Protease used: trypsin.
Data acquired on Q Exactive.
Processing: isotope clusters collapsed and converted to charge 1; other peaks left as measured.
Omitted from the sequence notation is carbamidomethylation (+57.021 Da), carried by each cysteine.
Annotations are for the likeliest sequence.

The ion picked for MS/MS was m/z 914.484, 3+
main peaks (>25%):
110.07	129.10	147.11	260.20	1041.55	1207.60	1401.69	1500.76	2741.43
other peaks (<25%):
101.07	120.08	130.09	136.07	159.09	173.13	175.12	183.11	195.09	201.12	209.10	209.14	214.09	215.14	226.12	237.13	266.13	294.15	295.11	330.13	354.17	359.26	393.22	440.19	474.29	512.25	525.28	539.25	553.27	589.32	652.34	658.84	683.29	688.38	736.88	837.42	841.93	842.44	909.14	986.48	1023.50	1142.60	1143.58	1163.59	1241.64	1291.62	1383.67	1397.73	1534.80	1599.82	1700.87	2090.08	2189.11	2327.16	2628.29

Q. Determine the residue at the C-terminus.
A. Lysine (K)

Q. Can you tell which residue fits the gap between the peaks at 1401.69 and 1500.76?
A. With a residue mass of 99.07, valine (V) matches the gap of 99.07.

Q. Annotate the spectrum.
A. 147.11 (y_1 +K); 260.20 (y_2 +L); 359.26 (y_3 +V); 474.29 (y_4 +D); 589.32 (y_5 +D); 688.38 (y_6 +V); 1041.55 (y_9 +PQQ); 1142.60 (y_10 +T); 1534.80 (y_14); 2090.08 (y_19); 1163.59 (y_21(2+) +HV); 2628.29 (y_24 +SSQ); 201.12 (b_2 +IS); 553.27 (b_5 +SQH); 652.34 (b_6 +V); 837.42 (b_8 +AN); 1023.50 (b_9 +W); 512.25 (b_9(2+)); 1207.60 (b_11 +LA); 1401.69 (b_13 +HG); 1500.76 (b_14 +V); 1599.82 (b_15 +V); 1700.87 (b_16 +T); 1241.64 (b_23(2+)); 129.10 (y_1-H2O); 130.09 (y_1-NH3); 183.11 (b_2-H2O); 1383.67 (b_13-H2O); 841.93 (b_16-H2O(2+)); 842.44 (b_16-NH3(2+)); 173.13 (a_2); 525.28 (a_5); 2741.43 (parent); 195.09 (internal HG); 209.10 (internal AH); 209.14 (internal HV-CO); 226.12 (internal PQ); 237.13 (internal HV); 266.13 (internal QH); 294.15 (internal HGV); 330.13 (internal VDD); 354.17 (internal PQQ); 393.22 (internal HGVV); 440.19 (internal SSQH); 101.07 (imm. Q); 110.07 (imm. H); 159.09 (imm. W)

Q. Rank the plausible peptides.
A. ISSQHVANWLAHGVVTPQQVDDVLK [secure, 99%]

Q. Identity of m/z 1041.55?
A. The peak at m/z 1041.55 is the ion y_9, which here means the last 9 residues (PQQVDDVLK), charge 1+.

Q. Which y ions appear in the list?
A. y1, y2, y3, y4, y5, y6, y9, y10, y14, y19, y21 and y24.

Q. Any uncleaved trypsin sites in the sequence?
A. The peptide contains none.

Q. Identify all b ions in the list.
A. b2, b5, b6, b8, b9, b11, b13, b14, b15, b16 and b23.